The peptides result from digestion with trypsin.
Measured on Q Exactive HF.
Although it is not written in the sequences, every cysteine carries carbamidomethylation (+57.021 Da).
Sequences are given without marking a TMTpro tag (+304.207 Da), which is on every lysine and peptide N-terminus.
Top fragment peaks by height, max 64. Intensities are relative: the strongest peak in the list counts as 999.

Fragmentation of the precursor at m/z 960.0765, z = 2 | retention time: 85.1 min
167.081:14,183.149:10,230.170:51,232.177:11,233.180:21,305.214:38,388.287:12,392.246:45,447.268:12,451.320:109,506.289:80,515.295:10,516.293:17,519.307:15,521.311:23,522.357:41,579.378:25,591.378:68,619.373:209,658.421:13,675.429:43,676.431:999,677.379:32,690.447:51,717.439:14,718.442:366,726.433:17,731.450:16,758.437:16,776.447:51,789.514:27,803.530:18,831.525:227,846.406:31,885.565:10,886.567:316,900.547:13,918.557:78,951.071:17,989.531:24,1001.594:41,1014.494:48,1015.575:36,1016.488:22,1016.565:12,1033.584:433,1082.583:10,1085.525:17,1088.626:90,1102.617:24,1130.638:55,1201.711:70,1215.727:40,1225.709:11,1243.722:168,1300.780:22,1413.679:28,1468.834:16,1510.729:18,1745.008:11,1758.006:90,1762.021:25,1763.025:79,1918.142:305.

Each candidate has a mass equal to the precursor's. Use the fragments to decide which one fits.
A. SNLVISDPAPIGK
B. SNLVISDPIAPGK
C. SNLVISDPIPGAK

Chosen: C (SNLVISDPIPGAK). Matching the b and y ions to the spectrum gives 16 for A, 18 for B and 20 for C.

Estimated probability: 99%
Fragment assignments:
y1	451.320
y2	522.357
y3	579.378
y4	676.431
y5	789.514
y6	886.567
y7	1001.594
y8	1088.626
y9	1201.711
y10	1300.780
b1	392.246
b2	506.289
b3	619.373
b4	718.442
b5	831.525
b6	918.557
b7	1033.584
b8	1130.638
b9	1243.722
b12	1468.834
y4-H2O	658.421
b6-H2O	900.547
b7-H2O	1015.575
b7-NH3	1016.565
b9-H2O	1225.709
a3	591.378
a4	690.447
a5	803.530
a9	1215.727
prec-H2O²⁺	951.071
tag ion	305.214